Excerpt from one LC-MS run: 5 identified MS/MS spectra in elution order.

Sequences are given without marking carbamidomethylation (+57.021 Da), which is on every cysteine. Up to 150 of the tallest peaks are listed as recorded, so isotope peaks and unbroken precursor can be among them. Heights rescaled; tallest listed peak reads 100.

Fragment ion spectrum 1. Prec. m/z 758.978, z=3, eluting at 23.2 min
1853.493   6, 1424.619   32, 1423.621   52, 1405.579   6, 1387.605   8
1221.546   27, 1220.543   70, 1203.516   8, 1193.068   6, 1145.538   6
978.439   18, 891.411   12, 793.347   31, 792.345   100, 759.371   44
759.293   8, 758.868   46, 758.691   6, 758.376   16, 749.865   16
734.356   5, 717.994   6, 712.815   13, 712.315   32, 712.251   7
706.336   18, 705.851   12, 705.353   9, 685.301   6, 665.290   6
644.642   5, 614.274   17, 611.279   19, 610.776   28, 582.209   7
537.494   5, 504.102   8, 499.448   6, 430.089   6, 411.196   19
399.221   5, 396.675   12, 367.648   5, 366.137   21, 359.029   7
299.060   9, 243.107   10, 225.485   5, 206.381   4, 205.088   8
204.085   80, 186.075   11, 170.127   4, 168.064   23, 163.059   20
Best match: N[Glycan:HexNAc2Hex4]QSVPLSCCR
P(correct): 0.90
Other possibilities: none
Ions assigned: 168.06 -> oxonium HexNAc-2H2O | 186.08 -> oxonium HexNAc-H2O | 204.09 -> oxonium HexNAc | 205.09 -> oxonium HexNAc 13C | 243.11 -> b(2) | 366.14 -> oxonium HexHexNAc | 396.68 -> y(6)²⁺ | 411.20 -> b(4)-H2O | 582.21 -> y(4) | 610.78 -> Y0²⁺ | 611.28 -> Y0²⁺ 13C | 712.32 -> Y1²⁺ | 712.82 -> Y1²⁺ 13C | 792.35 -> y(6) | 793.35 -> y(6) 13C | 891.41 -> y(7) | 978.44 -> y(8) | 1220.54 -> Y0 | 1221.55 -> Y0 13C | 1423.62 -> Y1 | 1424.62 -> Y1 13C

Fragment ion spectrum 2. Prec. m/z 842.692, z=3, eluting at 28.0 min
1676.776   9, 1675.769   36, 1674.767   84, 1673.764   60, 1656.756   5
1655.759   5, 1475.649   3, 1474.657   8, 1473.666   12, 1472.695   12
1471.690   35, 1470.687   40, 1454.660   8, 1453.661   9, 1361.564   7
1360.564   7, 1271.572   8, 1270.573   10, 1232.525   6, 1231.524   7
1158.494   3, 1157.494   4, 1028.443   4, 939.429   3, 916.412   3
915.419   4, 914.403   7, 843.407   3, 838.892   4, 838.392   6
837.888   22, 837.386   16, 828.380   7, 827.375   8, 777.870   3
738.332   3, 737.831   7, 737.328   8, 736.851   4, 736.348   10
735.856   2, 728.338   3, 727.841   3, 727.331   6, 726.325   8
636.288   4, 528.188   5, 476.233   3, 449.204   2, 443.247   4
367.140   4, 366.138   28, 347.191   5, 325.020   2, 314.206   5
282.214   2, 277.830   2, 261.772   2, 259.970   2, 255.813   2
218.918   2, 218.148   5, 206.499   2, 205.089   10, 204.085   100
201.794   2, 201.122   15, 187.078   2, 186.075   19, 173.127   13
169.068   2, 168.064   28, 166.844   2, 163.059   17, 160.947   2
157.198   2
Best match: TVLEN[Glycan:HexNAc2Hex4]STSYEEAK as its M+1 isotope
P(correct): 0.90
Other possibilities: none
Ions assigned: 168.06 -> oxonium HexNAc-2H2O | 169.07 -> oxonium HexNAc-2H2O 13C | 173.13 -> a(2) | 186.08 -> oxonium HexNAc-H2O | 187.08 -> oxonium HexNAc-H2O 13C | 201.12 -> b(2) | 204.09 -> oxonium HexNAc | 205.09 -> oxonium HexNAc 13C | 218.15 -> y(2) | 314.21 -> b(3) | 347.19 -> y(3) | 366.14 -> oxonium HexHexNAc | 367.14 -> oxonium HexHexNAc 13C | 443.25 -> b(4) | 476.23 -> y(4) | 528.19 -> oxonium Hex2HexNAc | 726.33 -> y(6) | 727.33 -> y(6) 13C | 728.34 -> y(6) 13C2 | 827.38 -> y(7) | 828.38 -> y(7) 13C | 837.39 -> Y1²⁺ | 837.89 -> Y1²⁺ 13C | 838.39 -> Y1²⁺ 13C2 | 838.89 -> Y1²⁺ 13C3 | 914.40 -> y(8) | 1028.44 -> y(9) | 1157.49 -> y(10) | 1158.49 -> y(10) 13C | 1270.57 -> y(11) | 1271.57 -> y(11) 13C | 1470.69 -> Y0 | 1471.69 -> Y0 13C | 1472.70 -> Y0 13C2 | 1673.76 -> Y1 | 1674.77 -> Y1 13C | 1675.77 -> Y1 13C2 | 1676.78 -> Y1 13C3

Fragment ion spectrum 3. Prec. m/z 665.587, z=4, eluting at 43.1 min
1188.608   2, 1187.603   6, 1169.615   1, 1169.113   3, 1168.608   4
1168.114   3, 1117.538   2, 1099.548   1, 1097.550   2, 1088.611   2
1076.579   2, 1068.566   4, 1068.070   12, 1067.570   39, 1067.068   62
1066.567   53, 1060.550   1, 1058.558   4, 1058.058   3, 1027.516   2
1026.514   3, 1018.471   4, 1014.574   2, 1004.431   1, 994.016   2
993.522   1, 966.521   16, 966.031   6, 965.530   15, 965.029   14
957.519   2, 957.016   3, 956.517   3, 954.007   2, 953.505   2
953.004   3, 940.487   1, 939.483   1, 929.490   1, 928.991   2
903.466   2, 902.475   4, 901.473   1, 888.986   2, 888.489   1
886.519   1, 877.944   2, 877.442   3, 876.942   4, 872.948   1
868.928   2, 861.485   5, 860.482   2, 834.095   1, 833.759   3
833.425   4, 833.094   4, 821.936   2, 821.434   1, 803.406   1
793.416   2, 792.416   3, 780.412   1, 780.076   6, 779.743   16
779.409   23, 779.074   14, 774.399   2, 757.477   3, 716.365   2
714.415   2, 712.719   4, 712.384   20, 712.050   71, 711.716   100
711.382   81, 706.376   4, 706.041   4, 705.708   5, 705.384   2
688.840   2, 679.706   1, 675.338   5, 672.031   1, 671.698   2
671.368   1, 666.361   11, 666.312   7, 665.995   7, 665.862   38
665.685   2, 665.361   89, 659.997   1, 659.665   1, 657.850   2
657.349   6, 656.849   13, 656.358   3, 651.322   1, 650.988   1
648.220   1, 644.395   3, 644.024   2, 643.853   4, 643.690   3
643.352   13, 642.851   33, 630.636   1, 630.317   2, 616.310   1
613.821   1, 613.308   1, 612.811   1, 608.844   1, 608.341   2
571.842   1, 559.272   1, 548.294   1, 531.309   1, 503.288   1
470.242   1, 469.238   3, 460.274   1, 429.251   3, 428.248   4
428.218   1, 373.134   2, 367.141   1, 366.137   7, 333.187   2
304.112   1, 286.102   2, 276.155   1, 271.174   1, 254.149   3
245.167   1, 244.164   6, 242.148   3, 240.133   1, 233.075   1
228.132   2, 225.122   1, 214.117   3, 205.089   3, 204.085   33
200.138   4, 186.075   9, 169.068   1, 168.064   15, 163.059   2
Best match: NLEKN[Glycan:HexNAc2Hex2]STKQEILAALEK
P(correct): 0.90
Other possibilities: none
Ions assigned: 168.06 -> oxonium HexNAc-2H2O | 169.07 -> oxonium HexNAc-2H2O 13C | 186.08 -> oxonium HexNAc-H2O | 200.14 -> a(2) | 204.09 -> oxonium HexNAc | 205.09 -> oxonium HexNAc 13C | 228.13 -> b(2) | 276.16 -> y(2) | 366.14 -> oxonium HexHexNAc | 367.14 -> oxonium HexHexNAc 13C | 460.27 -> y(4) | 531.31 -> y(5) | 571.84 -> y(10)²⁺ | 644.40 -> y(6) | 711.38 -> Y1³⁺ | 711.72 -> Y1³⁺ 13C | 712.05 -> Y1³⁺ 13C2 | 712.38 -> Y1³⁺ 13C3 | 757.48 -> y(7) | 779.07 -> Y2³⁺ | 779.41 -> Y2³⁺ 13C | 779.74 -> Y2³⁺ 13C2 | 780.08 -> Y2³⁺ 13C3 | 833.09 -> Y3³⁺ | 833.43 -> Y3³⁺ 13C | 833.76 -> Y3³⁺ 13C2 | 834.10 -> Y3³⁺ 13C3 | 886.52 -> y(8) | 965.03 -> Y0²⁺ | 965.53 -> Y0²⁺ 13C | 966.03 -> Y0²⁺ 13C2 | 1014.57 -> y(9) | 1026.51 -> b(9)-NH3 | 1027.52 -> b(9)-NH3 13C | 1066.57 -> Y1²⁺ | 1067.07 -> Y1²⁺ 13C | 1067.57 -> Y1²⁺ 13C2 | 1068.07 -> Y1²⁺ 13C3 | 1168.11 -> Y2²⁺ | 1168.61 -> Y2²⁺ 13C | 1169.11 -> Y2²⁺ 13C2 | 1169.62 -> Y2²⁺ 13C3

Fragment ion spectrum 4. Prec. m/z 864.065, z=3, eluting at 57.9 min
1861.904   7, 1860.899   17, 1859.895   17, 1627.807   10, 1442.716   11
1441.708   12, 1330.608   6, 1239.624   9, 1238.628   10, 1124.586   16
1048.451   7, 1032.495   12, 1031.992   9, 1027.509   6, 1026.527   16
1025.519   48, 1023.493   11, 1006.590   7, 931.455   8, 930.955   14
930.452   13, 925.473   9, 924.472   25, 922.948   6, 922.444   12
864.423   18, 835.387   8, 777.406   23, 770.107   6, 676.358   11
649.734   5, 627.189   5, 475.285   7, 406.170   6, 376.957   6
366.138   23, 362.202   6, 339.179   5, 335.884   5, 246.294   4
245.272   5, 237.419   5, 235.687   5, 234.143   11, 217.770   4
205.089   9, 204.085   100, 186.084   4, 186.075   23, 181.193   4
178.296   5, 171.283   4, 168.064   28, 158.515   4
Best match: GQSYSVN[Glycan:HexNAc2Hex2]VTFTSNIQSK
P(correct): 0.90
Other possibilities: none
Ions assigned: 168.06 -> oxonium HexNAc-2H2O | 186.08 -> oxonium HexNAc-H2O | 186.08 -> b(2) | 204.09 -> oxonium HexNAc | 205.09 -> oxonium HexNAc 13C | 234.14 -> y(2) | 362.20 -> y(3) | 366.14 -> oxonium HexHexNAc | 475.29 -> y(4) | 676.36 -> y(6) | 777.41 -> y(7) | 835.39 -> b(8) | 924.47 -> y(8) | 925.47 -> y(8) 13C | 930.45 -> Y0²⁺ | 930.96 -> Y0²⁺ 13C | 931.46 -> Y0²⁺ 13C2 | 1025.52 -> y(9) | 1026.53 -> y(9) 13C | 1031.99 -> Y1²⁺ | 1032.50 -> Y1²⁺ 13C | 1124.59 -> y(10) | 1238.63 -> y(11) | 1239.62 -> y(11) 13C | 1859.90 -> Y0 | 1860.90 -> Y0 13C | 1861.90 -> Y0 13C2

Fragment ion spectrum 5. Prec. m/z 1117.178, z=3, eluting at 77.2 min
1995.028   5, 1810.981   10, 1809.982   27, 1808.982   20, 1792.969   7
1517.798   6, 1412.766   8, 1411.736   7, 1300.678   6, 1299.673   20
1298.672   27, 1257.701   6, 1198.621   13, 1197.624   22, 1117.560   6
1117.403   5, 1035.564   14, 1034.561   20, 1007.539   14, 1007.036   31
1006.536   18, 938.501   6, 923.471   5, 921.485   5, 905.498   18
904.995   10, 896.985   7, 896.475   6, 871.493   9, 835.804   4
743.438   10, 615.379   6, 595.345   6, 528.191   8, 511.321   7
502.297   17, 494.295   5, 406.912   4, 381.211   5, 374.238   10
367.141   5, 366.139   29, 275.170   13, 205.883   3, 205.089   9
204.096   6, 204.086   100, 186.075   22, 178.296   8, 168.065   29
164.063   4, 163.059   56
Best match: GLLN[Glycan:HexNAc2Hex7]LTYYQQIQVQK
P(correct): 0.90
Other possibilities: none
Ions assigned: 168.07 -> oxonium HexNAc-2H2O | 186.08 -> oxonium HexNAc-H2O | 204.09 -> oxonium HexNAc | 205.09 -> oxonium HexNAc 13C | 275.17 -> y(2) | 366.14 -> oxonium HexHexNAc | 367.14 -> oxonium HexHexNAc 13C | 374.24 -> y(3) | 381.21 -> b(4)-NH3 | 494.30 -> b(5)-NH3 | 502.30 -> y(4) | 511.32 -> b(5) | 528.19 -> oxonium Hex2HexNAc | 595.35 -> b(6)-NH3 | 615.38 -> y(5) | 743.44 -> y(6) | 871.49 -> y(7) | 905.00 -> Y0²⁺ | 905.50 -> Y0²⁺ 13C | 938.50 -> b(8) | 1006.54 -> Y1²⁺ | 1007.04 -> Y1²⁺ 13C | 1007.54 -> Y1²⁺ 13C2 | 1034.56 -> y(8) | 1035.56 -> y(8) 13C | 1197.62 -> y(9) | 1198.62 -> y(9) 13C | 1298.67 -> y(10) | 1299.67 -> y(10) 13C | 1300.68 -> y(10) 13C2 | 1517.80 -> b(13)-NH3 | 1808.98 -> Y0 | 1809.98 -> Y0 13C | 1810.98 -> Y0 13C2

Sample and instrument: The sample comes from Homo sapiens. Digestion was done with trypsin. Fragmentation: HCD; instrument: Orbitrap Fusion Lumos.